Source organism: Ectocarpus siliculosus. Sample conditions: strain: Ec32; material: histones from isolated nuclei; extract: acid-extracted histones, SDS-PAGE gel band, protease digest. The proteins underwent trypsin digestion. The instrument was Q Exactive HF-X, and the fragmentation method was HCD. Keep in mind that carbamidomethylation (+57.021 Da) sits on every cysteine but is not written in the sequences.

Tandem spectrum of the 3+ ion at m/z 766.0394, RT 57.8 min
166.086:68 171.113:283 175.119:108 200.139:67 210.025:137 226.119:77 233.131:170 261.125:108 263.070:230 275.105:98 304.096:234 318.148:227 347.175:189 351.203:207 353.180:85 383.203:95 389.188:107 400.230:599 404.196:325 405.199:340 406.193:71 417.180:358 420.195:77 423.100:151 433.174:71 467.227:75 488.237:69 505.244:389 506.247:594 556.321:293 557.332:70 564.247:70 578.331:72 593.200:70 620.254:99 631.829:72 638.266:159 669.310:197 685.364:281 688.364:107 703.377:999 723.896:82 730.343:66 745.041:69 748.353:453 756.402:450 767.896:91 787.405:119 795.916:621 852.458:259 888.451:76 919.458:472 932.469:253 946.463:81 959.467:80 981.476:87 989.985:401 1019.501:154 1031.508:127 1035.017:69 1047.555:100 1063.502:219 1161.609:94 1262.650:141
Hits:
  AVM[+15.9949]DCLGSALTNKYAEGVPGAR (confidence 0.99)
Theoretical neutral mass: 2295.0988 Da
Intensity explained: 48%
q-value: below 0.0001
Protein: Serine hydroxymethyltransferase (SHMT2, D8LFD6)
Species: Ectocarpus siliculosus
Residues the ladder does not order: A1-V2, G7-S8, G17-V18, P19-A21
Fragment assignments: 175.12 [y1], 400.23 [y4], 556.32 [y6], 685.36 [y7], 756.40 [y8], 919.46 [y9], 1047.56 [y10], 1161.61 [y11], 1262.65 [y12], 631.83 [y12^2+], 688.36 [y13^2+], 723.90 [y14^2+], 795.92 [y16^2+], 852.46 [y17^2+], 932.47 [y18^2+], 989.99 [y19^2+], 1063.50 [y20^2+], 171.11 [b2], 318.15 [b3], 433.17 [b4], 593.20 [b5], 383.20 [y4-NH3], 787.41 [y16-NH3^2+], 981.48 [y19-NH3^2+], 1031.51 [y20-CH4SO^2+], 226.12 [int(PGA)], 263.07 [int(M[+15.9949]D)], 423.10 [int(M[+15.9949]DC)]